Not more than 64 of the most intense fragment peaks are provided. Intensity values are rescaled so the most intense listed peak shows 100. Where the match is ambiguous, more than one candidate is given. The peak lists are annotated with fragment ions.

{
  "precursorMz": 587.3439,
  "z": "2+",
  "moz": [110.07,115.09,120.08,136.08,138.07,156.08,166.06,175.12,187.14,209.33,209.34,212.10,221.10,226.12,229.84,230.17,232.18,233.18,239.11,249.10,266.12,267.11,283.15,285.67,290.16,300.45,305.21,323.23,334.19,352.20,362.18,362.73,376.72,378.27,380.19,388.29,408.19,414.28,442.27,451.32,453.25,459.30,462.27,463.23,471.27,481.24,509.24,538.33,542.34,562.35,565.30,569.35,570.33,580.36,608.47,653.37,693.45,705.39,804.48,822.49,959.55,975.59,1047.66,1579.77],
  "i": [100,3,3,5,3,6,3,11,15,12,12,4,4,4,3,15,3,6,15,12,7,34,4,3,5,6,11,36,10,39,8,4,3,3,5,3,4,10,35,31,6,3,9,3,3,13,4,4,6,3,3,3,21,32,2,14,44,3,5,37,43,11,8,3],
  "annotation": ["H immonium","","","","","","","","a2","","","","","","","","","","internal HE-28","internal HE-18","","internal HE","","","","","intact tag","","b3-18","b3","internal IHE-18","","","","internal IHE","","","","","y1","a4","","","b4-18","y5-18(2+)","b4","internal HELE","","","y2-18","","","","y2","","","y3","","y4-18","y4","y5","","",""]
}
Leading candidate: TIHELEK(+304.21) [98%]
PTMs: a TMTpro tag on K7
Molecular formula: C46[13C]7H89N11[15N]2O16
Calculated monoisotopic mass: 1172.6726 Da
Precursor error: +0.6 ppm
Bond coverage: 5 of 6
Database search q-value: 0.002
Order taken from the database: T1-I2

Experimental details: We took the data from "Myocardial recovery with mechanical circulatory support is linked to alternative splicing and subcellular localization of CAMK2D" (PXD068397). The sample originates from Homo sapiens. Enzyme used for proteolysis: trypsin. Acquisition instrument: Q Exactive HF-X. The software merged each recognised isotope cluster into one peak at charge 1.